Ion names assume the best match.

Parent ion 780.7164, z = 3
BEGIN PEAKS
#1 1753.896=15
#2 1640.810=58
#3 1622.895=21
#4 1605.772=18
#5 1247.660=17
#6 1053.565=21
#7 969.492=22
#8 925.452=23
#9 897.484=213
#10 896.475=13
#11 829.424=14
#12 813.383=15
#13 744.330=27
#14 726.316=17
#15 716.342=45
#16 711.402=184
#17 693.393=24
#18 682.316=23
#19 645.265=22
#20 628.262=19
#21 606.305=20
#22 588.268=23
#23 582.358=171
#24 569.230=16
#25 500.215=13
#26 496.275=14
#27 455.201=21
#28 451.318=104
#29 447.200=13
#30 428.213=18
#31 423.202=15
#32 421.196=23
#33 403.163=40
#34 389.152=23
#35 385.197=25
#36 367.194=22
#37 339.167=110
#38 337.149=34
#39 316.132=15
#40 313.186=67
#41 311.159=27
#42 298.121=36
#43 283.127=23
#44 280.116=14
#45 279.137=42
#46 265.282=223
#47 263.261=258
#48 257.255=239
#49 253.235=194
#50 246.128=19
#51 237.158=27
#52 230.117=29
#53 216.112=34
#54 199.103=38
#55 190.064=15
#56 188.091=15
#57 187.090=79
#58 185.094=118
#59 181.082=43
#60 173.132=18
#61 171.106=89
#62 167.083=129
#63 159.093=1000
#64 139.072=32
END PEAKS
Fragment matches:
159.093	imm. W
897.484	y4
711.402	y3
582.358	y2
167.083	SP-H2O internal
185.094	SP internal
451.318	y1
1640.810	y11
403.163	b3
298.121	b2-H2O
693.393	y3-H2O
682.316	b6-H2O
969.492	y14(2+)
645.265	PTQTC(cam)G internal
1053.565	y6
428.213	PTQT internal
569.230	b5-H2O
316.132	b2
1753.896	y12
496.275	PSLPT internal
500.215	b4
Suggested sequence: (ac)-SWSPSLPTQTC(cam)GVWEMK(tmtpro) (prob. 0.99)
PTMs: acetylation on the N-terminus, carbamidomethylation on C11 and a TMTpro tag on K17
Chemical formula: C98[13C]7H159N23[15N]2O31S2
Intensity explained: 52%
Backbone bonds with an ion: 10 of 16
Protein's organism: Cricetulus griseus
Order not fixed by the main ion series: S1-W2, P7-C11, G12-V13

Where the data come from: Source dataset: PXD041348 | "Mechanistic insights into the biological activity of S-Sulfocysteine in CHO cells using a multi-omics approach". Origin (species): Cricetulus griseus. Sample details: run type: fraction series; strain: CHO-K1 GS; material: cells; extract: tryptic peptides, high pH reversed-phase fraction; fraction: fraction 3. Proteolysis: trypsin. Instrument = timsTOF Pro.